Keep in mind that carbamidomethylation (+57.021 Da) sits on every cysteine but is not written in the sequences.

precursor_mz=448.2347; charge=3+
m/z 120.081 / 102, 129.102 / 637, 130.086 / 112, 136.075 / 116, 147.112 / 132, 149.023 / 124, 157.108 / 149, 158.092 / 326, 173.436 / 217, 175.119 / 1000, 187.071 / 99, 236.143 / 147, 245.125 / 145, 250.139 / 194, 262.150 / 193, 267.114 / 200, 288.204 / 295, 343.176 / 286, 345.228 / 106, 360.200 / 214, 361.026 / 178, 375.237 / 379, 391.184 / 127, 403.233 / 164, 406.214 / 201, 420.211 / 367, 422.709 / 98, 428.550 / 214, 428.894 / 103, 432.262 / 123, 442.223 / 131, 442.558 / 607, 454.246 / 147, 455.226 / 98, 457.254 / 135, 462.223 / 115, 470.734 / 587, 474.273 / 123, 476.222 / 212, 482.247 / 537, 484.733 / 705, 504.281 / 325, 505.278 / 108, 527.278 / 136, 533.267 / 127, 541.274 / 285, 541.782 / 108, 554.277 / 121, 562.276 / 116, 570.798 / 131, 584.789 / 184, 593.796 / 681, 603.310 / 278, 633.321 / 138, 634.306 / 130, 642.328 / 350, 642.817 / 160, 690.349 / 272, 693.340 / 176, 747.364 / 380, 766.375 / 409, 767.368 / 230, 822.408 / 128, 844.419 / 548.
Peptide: RGERPGGEELSR [high, 99%]
Mods: none | Share of listed intensity explained: 54% | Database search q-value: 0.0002 | From protein: rRNA methyltransferase 1, mitochondrial (Mrm1, Q99J25) | Protein positions: 24-35 | Order taken from the database: G2-E3
Labelled peaks:
m/z 120.081 / 102 <?>, 129.102 / 637 <?>, 130.086 / 112 <?>, 136.075 / 116 <?>, 147.112 / 132 <?>, 149.023 / 124 <?>, 157.108 / 149 <y1-H2O>, 158.092 / 326 <y1-NH3>, 173.436 / 217 <?>, 175.119 / 1000 <y1>, 187.071 / 99 <GE internal>, 236.143 / 147 <?>, 245.125 / 145 <y2-NH3>, 250.139 / 194 <b4^2>, 262.150 / 193 <y2>, 267.114 / 200 <?>, 288.204 / 295 <?>, 343.176 / 286 <b3>, 345.228 / 106 <?>, 360.200 / 214 <?>, 361.026 / 178 <?>, 375.237 / 379 <y3>, 391.184 / 127 <?>, 403.233 / 164 <?>, 406.214 / 201 <?>, 420.211 / 367 <b8^2>, 422.709 / 98 <y8^2>, 428.550 / 214 <?>, 428.894 / 103 <?>, 432.262 / 123 <?>, 442.223 / 131 <precursor-H2O^3>, 442.558 / 607 <precursor-NH3^3>, 454.246 / 147 <?>, 455.226 / 98 <?>, 457.254 / 135 <?>, 462.223 / 115 <?>, 470.734 / 587 <?>, 474.273 / 123 <?>, 476.222 / 212 <b9-NH3^2>, 482.247 / 537 <b4-NH3>, 484.733 / 705 <b9^2>, 504.281 / 325 <y4>, 505.278 / 108 <?>, 527.278 / 136 <?>, 533.267 / 127 <?>, 541.274 / 285 <b10^2>, 541.782 / 108 <?>, 554.277 / 121 <?>, 562.276 / 116 <?>, 570.798 / 131 <?>, 584.789 / 184 <b11^2>, 593.796 / 681 <y11^2>, 603.310 / 278 <?>, 633.321 / 138 <y5>, 634.306 / 130 <?>, 642.328 / 350 <?>, 642.817 / 160 <?>, 690.349 / 272 <y6>, 693.340 / 176 <b7-NH3>, 747.364 / 380 <y7>, 766.375 / 409 <?>, 767.368 / 230 <?>, 822.408 / 128 <?>, 844.419 / 548 <y8>.

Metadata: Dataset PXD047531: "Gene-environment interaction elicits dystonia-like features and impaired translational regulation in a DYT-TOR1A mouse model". Taxonomy: Mus musculus. Sample details: material: cerebral cortex; treatment: naive (no nerve injury); fraction: 5. Protease for the digest: trypsin. Spectra from Orbitrap Fusion, fragmentation method HCD.